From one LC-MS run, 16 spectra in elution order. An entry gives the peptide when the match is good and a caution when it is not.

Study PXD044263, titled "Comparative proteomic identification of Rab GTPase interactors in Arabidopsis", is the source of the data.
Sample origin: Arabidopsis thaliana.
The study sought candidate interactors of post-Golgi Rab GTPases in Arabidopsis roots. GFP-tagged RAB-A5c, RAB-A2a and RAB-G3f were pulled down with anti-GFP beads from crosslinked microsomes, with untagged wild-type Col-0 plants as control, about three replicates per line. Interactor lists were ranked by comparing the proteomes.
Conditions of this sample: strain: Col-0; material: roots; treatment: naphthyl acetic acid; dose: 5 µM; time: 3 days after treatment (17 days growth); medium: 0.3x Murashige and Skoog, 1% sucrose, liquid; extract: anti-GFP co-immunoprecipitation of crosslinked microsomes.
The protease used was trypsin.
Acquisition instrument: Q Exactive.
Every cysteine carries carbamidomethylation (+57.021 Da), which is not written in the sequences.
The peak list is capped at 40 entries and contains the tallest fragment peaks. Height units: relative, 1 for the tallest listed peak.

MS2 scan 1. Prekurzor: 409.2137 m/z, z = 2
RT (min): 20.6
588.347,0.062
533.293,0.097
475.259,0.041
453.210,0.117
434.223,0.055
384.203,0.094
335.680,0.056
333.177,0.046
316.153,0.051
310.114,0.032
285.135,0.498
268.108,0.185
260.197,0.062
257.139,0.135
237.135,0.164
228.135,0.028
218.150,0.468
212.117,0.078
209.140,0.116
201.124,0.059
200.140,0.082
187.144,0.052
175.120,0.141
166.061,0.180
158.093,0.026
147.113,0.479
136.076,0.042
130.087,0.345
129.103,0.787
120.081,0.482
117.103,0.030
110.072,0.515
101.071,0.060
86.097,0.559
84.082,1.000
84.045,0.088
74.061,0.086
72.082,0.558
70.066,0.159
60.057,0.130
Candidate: FHVTDAK (prob. 0.99)
Interpreted peaks:
72.082	V immonium
74.061	T immonium
84.082	K-NH3 immonium
110.072	H immonium
120.081	F immonium
129.103	y1-H2O
130.087	y1-NH3
147.113	y1
200.140	y2-H2O
201.124	y2-NH3
209.140	int HV-CO
218.150	y2
237.135	int HV
257.139	a2
285.135	b2
316.153	y3-NH3
333.177	y3
335.680	y6++
384.203	b3
434.223	y4
453.210	int HVTD
533.293	y5

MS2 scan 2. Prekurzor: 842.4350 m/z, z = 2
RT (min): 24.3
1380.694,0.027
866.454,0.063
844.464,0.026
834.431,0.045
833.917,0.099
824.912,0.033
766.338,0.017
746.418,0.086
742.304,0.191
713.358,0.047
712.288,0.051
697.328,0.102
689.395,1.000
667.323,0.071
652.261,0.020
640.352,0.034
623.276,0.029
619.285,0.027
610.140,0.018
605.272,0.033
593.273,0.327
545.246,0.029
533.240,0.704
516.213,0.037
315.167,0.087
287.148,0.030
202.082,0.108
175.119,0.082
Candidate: FRGEEKAPEHLGASR (prob. 0.90)
Interpreted peaks:
175.119	y1
287.148	b2-NH3
619.285	b5
640.352	y6
833.917	precursor-NH3++
866.454	y8
1380.694	y13

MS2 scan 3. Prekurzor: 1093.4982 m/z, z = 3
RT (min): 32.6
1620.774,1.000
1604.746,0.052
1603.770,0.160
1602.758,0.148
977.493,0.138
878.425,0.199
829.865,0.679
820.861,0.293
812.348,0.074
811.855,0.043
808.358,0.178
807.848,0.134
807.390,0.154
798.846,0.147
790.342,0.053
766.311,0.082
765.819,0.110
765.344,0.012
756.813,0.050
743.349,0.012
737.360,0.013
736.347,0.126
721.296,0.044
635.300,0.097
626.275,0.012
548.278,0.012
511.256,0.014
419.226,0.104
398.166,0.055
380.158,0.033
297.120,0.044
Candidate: no peptide assigned

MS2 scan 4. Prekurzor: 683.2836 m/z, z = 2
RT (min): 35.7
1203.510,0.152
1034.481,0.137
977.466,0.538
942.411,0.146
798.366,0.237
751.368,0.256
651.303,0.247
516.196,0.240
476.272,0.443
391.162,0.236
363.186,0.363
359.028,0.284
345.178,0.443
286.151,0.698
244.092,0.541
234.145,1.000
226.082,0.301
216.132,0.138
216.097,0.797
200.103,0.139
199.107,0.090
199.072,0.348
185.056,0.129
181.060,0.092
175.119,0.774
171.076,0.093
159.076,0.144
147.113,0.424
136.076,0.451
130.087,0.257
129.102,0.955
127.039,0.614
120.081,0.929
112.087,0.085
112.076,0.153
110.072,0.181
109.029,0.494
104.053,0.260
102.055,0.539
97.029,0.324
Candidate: no peptide assigned

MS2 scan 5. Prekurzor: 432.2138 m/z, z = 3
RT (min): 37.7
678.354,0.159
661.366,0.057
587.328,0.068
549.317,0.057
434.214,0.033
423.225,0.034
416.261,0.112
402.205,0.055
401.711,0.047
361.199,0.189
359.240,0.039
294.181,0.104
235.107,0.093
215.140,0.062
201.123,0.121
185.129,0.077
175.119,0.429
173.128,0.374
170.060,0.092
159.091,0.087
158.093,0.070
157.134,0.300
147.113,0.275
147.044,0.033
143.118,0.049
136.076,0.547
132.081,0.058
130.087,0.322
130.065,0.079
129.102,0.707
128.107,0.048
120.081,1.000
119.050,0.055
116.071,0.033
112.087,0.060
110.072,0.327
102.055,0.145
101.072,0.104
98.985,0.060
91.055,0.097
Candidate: no reliable match

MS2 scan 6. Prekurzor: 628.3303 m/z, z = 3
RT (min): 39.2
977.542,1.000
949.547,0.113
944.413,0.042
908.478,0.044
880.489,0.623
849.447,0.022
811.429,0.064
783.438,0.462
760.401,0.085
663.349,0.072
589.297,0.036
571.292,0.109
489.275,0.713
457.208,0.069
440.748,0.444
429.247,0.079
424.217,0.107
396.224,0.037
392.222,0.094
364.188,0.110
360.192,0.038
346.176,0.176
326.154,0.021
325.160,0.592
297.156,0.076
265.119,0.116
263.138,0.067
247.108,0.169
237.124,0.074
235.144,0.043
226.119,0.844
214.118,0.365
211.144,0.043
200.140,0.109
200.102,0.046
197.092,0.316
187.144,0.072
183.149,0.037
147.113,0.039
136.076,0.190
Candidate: unassigned

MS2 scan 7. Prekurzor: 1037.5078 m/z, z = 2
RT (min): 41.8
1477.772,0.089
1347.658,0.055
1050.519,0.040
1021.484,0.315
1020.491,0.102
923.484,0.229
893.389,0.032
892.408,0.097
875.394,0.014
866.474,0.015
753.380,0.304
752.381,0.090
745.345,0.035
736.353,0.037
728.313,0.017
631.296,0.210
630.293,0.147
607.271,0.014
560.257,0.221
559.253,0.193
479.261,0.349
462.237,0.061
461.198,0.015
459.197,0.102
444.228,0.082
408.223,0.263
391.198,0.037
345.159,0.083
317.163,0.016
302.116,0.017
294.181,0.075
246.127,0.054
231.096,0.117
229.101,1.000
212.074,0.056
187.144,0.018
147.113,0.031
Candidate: no reliable match

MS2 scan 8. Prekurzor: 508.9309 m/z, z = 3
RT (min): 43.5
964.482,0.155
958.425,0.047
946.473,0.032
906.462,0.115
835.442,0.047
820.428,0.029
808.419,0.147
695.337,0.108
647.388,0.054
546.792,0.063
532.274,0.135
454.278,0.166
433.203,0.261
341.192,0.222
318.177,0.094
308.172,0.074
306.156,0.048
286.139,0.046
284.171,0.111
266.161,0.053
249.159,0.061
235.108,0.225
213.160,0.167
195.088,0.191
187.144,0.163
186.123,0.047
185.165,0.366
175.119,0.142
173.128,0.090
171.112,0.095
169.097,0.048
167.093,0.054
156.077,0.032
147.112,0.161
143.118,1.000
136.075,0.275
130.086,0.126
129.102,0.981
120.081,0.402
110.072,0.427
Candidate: unidentified

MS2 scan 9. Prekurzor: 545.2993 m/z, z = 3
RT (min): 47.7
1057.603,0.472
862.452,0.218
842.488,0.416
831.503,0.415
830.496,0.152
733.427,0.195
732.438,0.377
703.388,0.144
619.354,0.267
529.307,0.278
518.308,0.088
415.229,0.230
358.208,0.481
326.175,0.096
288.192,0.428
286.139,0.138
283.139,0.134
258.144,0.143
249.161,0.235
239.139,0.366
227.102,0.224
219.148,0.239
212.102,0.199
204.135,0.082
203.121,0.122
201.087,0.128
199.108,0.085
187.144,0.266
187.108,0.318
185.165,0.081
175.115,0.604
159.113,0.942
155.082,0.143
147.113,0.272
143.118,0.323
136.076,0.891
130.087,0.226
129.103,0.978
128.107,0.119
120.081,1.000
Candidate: SVLYNPEVLTSQKR (prob. 0.90)
Interpreted peaks:
136.076	Y immonium
159.113	a2
187.108	b2
326.175	int PEV
358.208	y6-NH3++
518.308	y4
529.307	y9++
619.354	y5
732.438	y6
831.503	y7
1057.603	y9

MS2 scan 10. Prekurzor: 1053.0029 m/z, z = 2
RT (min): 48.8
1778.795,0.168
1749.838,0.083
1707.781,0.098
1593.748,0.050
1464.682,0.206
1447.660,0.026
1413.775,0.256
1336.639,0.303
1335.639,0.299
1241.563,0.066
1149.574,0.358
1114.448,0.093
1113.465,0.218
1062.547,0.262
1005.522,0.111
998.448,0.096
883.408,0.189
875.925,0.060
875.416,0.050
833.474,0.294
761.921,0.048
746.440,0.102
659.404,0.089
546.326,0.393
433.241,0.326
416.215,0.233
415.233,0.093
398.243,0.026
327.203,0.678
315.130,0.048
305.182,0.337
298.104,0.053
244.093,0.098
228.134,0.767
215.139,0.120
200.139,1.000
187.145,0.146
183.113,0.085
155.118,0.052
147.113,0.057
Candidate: NLVANEEGESGGDSSLLQGTK (prob. 0.99)
Interpreted peaks:
147.113	y1
200.139	a2
228.134	b2
244.093	int NE
305.182	y3
315.130	int ANE
327.203	b3
398.243	b4
415.233	y4-H2O
416.215	y4-NH3
433.241	y4
546.326	y5
659.404	y6
746.440	y7
833.474	y8
1005.522	y10
1062.547	y11
1149.574	y12
1335.639	y14
1336.639	y14 isotope
1447.660	y15-NH3
1464.682	y15
1707.781	y17
1778.795	y18

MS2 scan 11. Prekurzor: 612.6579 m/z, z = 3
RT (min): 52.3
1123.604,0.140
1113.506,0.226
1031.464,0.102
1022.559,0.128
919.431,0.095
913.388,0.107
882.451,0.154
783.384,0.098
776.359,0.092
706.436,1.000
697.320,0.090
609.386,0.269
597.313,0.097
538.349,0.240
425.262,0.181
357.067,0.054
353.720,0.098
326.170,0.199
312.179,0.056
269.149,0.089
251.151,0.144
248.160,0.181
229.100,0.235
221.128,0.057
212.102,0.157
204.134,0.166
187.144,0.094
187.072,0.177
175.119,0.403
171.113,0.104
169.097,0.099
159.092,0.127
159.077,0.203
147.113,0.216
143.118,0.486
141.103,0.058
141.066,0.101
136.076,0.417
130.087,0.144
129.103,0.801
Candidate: GIEYLHTGCVPAIIHR (prob. 0.99)
Interpreted peaks:
136.076	Y immonium
141.066	int TG-H2O
141.103	int PA-CO
143.118	a2
159.077	int TG
169.097	int PA
171.113	b2
175.119	y1
251.151	int LH
312.179	y2
353.720	y6++
425.262	y3
538.349	y4
609.386	y5
706.436	y6
1022.559	y9
1031.464	b9
1123.604	y10

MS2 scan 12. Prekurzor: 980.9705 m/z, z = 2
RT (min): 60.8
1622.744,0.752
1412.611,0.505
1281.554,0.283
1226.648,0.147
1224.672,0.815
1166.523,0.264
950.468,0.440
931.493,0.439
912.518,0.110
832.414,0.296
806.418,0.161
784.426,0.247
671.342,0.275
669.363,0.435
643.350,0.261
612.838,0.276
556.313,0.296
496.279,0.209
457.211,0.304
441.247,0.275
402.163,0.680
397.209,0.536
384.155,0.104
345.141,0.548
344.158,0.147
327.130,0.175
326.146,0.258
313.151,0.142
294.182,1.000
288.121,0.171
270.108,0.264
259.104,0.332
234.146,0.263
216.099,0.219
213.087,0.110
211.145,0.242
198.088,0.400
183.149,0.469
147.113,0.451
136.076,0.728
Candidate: (ac)-TSGGGYGDPSQKIDYVFK (prob. 0.99)
Interpreted peaks:
136.076	Y immonium
147.113	y1
198.088	int SQ-H2O
213.087	b2-H2O
216.099	int SQ
259.104	int SGGG
270.108	b3-H2O
288.121	b3
294.182	y2
313.151	int PSQ
327.130	b4-H2O
345.141	b4
384.155	b5-H2O
402.163	b5
441.247	int PSQK
556.313	y4
612.838	y10++
669.363	int PSQKID
671.342	y5
784.426	y6
912.518	y7
1224.672	y10

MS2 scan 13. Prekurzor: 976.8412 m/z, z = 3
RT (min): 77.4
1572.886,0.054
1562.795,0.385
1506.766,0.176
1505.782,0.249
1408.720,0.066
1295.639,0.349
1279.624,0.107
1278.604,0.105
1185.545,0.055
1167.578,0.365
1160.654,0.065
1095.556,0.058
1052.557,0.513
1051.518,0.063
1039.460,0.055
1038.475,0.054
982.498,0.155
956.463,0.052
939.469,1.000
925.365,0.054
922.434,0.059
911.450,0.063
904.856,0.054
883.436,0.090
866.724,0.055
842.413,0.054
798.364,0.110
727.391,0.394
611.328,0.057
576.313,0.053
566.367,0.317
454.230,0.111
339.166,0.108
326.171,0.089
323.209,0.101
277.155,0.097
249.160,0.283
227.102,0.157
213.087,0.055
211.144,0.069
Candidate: YIYDKDIAISAIGPIQDLPDYNKFR (prob. 0.99)
Interpreted peaks:
211.144	int PI
213.087	int PD
249.160	a2
277.155	b2
326.171	int DLP
454.230	int PIQD
727.391	y5
798.364	b6
842.413	y6
911.450	b7
922.434	y7-NH3
939.469	y7
982.498	b8
1052.557	y8
1095.556	b9
1167.578	y9
1278.604	y10-NH3
1295.639	y10
1408.720	y11
1505.782	y12
1562.795	y13

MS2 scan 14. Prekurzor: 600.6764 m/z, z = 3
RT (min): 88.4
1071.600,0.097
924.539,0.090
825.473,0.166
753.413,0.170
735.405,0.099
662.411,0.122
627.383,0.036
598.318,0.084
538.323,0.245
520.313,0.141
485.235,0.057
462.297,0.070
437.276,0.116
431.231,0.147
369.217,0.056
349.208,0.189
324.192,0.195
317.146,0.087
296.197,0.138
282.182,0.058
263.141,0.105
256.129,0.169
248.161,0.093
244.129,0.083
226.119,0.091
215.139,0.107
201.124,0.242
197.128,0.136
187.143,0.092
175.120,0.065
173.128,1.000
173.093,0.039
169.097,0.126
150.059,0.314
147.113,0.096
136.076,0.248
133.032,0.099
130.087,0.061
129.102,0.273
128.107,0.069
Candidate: SIATIDKFVYSLITTK (prob. 0.99)
Interpreted peaks:
129.102	y1-H2O
130.087	y1-NH3
136.076	Y immonium
147.113	y1
173.093	int AT
173.128	a2
187.143	int TI-CO
197.128	int TI-H2O
201.124	b2
215.139	int TI
244.129	int DK
248.161	y2
263.141	int VY
349.208	y3
462.297	y4
662.411	y6
825.473	y7
924.539	y8
1071.600	y9

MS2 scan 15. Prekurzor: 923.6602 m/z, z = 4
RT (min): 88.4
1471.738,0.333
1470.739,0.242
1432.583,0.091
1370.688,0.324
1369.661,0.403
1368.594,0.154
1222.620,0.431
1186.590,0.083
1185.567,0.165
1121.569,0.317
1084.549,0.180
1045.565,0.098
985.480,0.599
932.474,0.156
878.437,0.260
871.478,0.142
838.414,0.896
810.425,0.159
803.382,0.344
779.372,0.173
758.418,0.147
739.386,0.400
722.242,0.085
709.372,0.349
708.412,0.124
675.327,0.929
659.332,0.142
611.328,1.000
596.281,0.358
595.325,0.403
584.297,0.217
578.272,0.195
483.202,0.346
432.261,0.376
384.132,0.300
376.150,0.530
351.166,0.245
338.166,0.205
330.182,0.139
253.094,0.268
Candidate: no peptide assigned

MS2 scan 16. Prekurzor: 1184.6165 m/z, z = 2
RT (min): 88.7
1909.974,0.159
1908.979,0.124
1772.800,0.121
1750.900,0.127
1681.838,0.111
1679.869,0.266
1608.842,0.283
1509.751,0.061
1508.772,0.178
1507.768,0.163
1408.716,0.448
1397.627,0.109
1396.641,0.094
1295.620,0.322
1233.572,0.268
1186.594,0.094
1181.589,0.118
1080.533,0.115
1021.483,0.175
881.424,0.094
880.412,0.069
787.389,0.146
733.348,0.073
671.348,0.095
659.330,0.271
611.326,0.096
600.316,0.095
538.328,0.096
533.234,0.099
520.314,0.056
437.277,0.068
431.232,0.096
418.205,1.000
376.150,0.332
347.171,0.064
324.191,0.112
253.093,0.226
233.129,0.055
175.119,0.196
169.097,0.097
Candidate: AAFGLGTAATVLNTSLFTVDGGER (prob. 0.99)
Interpreted peaks:
175.119	y1
347.171	b4
418.205	y4
533.234	y5
600.316	b7-H2O
671.348	b8-H2O
733.348	y7
880.412	y8
1080.533	y10
1181.589	y11
1295.620	y12
1408.716	y13
1507.768	y14
1508.772	y14 isotope
1608.842	y15
1679.869	y16
1750.900	y17
1908.979	y19
1909.974	y19 isotope